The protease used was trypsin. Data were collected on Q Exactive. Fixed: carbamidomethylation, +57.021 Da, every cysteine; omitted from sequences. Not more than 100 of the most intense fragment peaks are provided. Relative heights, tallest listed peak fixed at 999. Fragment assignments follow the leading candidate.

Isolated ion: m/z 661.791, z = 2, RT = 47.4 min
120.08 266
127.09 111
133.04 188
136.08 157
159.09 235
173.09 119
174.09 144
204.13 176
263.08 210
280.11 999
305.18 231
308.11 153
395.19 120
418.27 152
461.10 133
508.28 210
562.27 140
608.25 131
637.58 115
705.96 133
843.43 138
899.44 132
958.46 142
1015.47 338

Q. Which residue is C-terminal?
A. That is lysine (K).

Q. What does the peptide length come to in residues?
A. 11 amino acid residues.

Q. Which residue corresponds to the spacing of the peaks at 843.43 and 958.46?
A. With a residue mass of 115.03, aspartate (D) matches the gap of 115.03.

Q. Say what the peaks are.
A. y2 +GK (204.13) | y3 +T (305.18) | y4 +L (418.27) | y7 +FYD (843.43) | y8 +D (958.46) | y9 +G (1015.47) | b2 +CF (308.11) | a1 (133.04) | a2 (280.11) | imm F (120.08) | imm Y (136.08)

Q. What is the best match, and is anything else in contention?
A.
  CFGDFYDLTGK [very strong, 99%]